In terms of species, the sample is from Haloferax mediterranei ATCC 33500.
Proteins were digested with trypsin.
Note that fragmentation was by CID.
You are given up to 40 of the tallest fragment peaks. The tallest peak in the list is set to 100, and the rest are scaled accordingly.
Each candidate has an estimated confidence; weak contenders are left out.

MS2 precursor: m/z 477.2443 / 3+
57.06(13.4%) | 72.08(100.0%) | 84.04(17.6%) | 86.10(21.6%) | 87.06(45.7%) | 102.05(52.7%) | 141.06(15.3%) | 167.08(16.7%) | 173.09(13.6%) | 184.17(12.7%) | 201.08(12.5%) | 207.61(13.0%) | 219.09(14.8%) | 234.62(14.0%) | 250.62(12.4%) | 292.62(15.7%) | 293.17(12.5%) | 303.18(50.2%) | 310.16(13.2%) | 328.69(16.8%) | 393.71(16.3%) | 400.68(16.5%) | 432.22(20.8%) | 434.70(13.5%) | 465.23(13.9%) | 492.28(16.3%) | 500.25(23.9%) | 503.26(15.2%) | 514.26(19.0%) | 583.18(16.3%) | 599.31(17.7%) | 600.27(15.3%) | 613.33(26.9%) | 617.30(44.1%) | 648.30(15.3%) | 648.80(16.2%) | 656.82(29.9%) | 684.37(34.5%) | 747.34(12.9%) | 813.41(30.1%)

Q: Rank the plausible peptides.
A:
1. VDRLEAENAEQR, probability 90%

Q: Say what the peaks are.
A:
ion	m/z
imm(V)	72.08
imm(E-H2O)	84.04
imm(L/I)	86.10
imm(N)	87.06
imm(E)	102.05
internal EA	201.08
y3-H2O(2+)	207.61
y2	303.18
y7-NH3(2+)	400.68
y3	432.22
y4	503.26
y5-NH3	600.27
b5	613.33
y5	617.30
y11-H2O(2+)	656.82
b6	684.37
b7	813.41

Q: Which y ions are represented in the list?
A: y2, y3, y4 and y5.